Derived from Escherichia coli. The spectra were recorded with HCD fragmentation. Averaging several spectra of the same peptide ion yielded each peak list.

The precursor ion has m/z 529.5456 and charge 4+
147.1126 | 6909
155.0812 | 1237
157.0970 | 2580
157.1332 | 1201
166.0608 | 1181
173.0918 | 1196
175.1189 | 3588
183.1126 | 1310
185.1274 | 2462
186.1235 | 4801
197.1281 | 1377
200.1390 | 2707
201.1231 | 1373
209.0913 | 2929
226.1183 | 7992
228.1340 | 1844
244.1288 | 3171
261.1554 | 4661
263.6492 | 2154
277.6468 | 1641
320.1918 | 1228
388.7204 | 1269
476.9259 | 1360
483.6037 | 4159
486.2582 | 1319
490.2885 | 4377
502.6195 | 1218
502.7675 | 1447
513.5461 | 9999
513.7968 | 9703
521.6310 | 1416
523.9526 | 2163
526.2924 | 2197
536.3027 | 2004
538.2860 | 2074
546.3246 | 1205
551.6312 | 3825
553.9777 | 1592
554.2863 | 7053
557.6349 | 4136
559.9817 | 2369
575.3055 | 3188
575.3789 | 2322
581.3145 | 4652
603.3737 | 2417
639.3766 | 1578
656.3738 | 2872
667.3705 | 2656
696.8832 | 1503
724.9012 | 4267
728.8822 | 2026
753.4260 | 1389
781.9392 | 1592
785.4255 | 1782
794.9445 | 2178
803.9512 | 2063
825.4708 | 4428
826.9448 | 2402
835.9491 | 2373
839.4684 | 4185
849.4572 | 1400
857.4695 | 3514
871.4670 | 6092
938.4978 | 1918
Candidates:
#1 RLM[+15.9949]HIHENRPGVLTALNK: confident
Mods: oxidation on M3
Matched intensity: 52%
Cleavages seen: 9 of 17
Protein match: D-3-phosphoglycerate dehydrogenase (serA, P0A9T0)
Protein positions: 339-356
Labelled peaks: 147.11 = y1, 244.13 = y2-17, 261.16 = y2, 277.65 = b4^2, 483.60 = y13^3, 486.26 = b12^3, 490.29 = b4-64, 513.55 = precursor-64^4, 513.80 = precursor-64^4 isotope, 523.95 = b13^3, 526.29 = a4, 546.32 = y5, 554.29 = b4, 557.63 = b14^3, 581.31 = b15^3, 603.37 = b5-64, 639.38 = a5, 656.37 = y12^2, 667.37 = b5, 724.90 = y13^2, 728.88 = b12^2, 785.43 = b13^2, 826.94 = b14-18^2, 835.95 = b14^2, 871.47 = b15^2